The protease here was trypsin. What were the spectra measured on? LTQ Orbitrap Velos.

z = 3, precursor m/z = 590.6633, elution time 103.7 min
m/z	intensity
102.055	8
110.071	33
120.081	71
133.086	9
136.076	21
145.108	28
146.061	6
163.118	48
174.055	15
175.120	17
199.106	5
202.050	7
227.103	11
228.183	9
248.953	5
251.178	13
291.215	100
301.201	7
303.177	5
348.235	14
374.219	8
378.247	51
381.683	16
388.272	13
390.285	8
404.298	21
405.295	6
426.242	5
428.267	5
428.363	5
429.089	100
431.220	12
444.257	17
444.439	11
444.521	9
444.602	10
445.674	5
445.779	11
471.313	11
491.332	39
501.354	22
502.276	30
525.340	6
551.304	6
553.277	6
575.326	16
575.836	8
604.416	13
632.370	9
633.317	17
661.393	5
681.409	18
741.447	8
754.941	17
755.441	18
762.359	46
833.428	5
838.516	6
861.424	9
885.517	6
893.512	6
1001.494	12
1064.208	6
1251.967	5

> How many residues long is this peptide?
The peptide has 14 residues.

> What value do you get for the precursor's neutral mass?
By the relation M = (m/z − 1.00728) × 3, M is 1768.968 Da.

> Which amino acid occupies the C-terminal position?
It is lysine (K).

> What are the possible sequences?
[iTRAQ4plex]-SAAQMEVASFLLSK[iTRAQ4plex]
P(correct): 99%

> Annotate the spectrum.
- 102.06: E immonium
- 120.08: F immonium
- 145.11: whole tag
- 291.22: y1+
- 303.18: b2+
- 374.22: b3+
- 378.25: y2+
- 491.33: y3+
- 502.28: b4+
- 604.42: y4+
- 633.32: b5+
- 762.36: b6+
- 833.43: a7+
- 838.52: y6+
- 861.42: b7+
- 1001.49: b9-H2O+

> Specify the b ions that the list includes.
b2, b3, b4, b5, b6 and b7.

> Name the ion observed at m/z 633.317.
m/z 633.317 is assigned as b5+, that is, the first 5 residues (SAAQM), charge 1+.

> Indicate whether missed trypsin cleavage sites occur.
Zero.

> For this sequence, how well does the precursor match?
Error in ppm: +2.5 (calculated m/z 590.6618).